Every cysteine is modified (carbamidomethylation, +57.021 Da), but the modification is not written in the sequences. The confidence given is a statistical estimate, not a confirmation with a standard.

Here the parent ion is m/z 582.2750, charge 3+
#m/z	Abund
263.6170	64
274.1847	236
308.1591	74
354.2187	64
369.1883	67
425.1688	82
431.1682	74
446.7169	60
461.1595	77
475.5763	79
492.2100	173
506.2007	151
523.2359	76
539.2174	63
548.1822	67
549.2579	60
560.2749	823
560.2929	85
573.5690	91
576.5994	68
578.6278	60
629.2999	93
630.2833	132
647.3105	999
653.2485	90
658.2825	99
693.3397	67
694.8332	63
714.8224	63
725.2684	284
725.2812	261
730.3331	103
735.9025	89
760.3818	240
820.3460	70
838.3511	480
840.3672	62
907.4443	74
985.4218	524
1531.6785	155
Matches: {"APTSADSALFLSNGDVR plus an aluminium ion in place of three protons (+23.958 Da), site not determined": 0.40, "none of these": 0.60}
Peak labels: {"274.1847": "y2", "560.2749": "y5", "576.5994": "precursor-NH3^3", "629.2999": "y6-H2O", "630.2833": "y6-NH3", "647.3105": "y6", "694.8332": "y13^2", "725.2684": "b8", "760.3818": "y7", "820.3460": "b9-H2O", "838.3511": "b9", "985.4218": "b10"}

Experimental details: The sample is from Caulobacter vibrioides NA1000. Conditions of this sample: strain: NA1000; medium: PYE. Proteins were digested with trypsin. The mass spectrometer was timsTOF Pro.